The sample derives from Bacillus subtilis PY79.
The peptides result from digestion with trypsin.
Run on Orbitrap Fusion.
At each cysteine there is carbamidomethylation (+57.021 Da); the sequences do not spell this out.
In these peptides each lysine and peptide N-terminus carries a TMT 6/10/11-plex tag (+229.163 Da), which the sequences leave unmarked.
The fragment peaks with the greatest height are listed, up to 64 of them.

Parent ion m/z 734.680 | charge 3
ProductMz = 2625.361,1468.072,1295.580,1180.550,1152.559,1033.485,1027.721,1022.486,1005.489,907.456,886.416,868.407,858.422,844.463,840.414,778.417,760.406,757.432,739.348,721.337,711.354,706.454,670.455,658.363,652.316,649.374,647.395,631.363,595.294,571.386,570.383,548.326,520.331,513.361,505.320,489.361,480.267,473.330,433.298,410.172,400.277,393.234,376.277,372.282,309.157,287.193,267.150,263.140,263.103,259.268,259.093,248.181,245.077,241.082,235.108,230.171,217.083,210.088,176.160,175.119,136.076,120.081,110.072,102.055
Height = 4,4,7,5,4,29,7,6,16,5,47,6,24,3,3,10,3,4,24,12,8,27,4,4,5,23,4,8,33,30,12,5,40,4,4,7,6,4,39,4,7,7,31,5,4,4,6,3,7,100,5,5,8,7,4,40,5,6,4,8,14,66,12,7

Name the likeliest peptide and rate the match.
YSN(+0.98)GSFFFDEEESGK
How sure: 99%
Could also be: none found

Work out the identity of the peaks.
y(1) = 376.277 | y(2) = 433.298 | y(3) = 520.331 | y(4) = 649.374 | y(5) = 778.417 | y(6) = 907.456 | y(7) = 1022.486 | b(1) = 393.234 | b(2) = 480.267 | b(3) = 595.294 | b(4) = 652.316 | b(5) = 739.348 | b(6) = 886.416 | b(7) = 1033.485 | b(8) = 1180.550 | b(9) = 1295.580 | y(4)-H2O = 631.363 | y(5)-H2O = 760.406 | b(5)-H2O = 721.337 | b(6)-H2O = 868.407 | a(5) = 711.354 | a(6) = 858.422 | a(7) = 1005.489 | a(8) = 1152.559 | internal ES = 217.083 | internal SF = 235.108 | internal EE-H2O = 241.082 | internal DE = 245.077 | internal EE = 259.093 | internal FD = 263.103 | internal FFD = 410.172 | E immonium = 102.055 | F immonium = 120.081 | Y immonium = 136.076 | intact tag = 230.171

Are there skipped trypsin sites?
It has none.

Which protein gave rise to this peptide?
DNA topoisomerase 4 subunit A (parC, Q45066), residues 781 to 795.

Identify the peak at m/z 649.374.
At m/z 649.374: y(4), corresponding to the last 4 residues (ESGK), charge 1+.